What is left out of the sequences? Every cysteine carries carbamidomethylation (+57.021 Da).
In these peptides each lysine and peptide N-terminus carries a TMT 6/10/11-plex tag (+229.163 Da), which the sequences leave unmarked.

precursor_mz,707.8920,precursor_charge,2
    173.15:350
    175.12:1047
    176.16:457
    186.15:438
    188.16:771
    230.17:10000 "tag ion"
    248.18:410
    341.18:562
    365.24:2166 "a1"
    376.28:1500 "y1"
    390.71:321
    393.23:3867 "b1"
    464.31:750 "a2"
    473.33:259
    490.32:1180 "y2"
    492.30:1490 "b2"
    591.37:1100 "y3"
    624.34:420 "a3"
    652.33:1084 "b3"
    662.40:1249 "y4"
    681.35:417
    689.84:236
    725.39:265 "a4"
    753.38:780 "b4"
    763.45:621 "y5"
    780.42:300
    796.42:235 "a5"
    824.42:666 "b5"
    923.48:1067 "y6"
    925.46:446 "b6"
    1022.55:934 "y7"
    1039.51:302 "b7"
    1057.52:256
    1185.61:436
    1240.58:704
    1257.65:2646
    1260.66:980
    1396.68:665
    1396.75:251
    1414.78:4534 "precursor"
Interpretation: YVCTATNK
Assignment confidence: 99%
Could also be: -
Chemical formula: C56[13C]8H105N13[15N]2O18S
Precursor neutral mass: 1413.769 Da
Order not fixed by the main ion series: none

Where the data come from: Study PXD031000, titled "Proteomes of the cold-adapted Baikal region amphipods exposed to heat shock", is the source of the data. Recorded for this sample: organism: Eulimnogammarus cyaneus; material: whole body; mixed conditions: heat shock (24.6 °C, 24 h), control 6 °C before and after exposition, pooled reference. The proteins had been digested by trypsin. Instrument = Q Exactive. Fragment peaks have been charge-reduced to 1+ wherever their charge could be determined.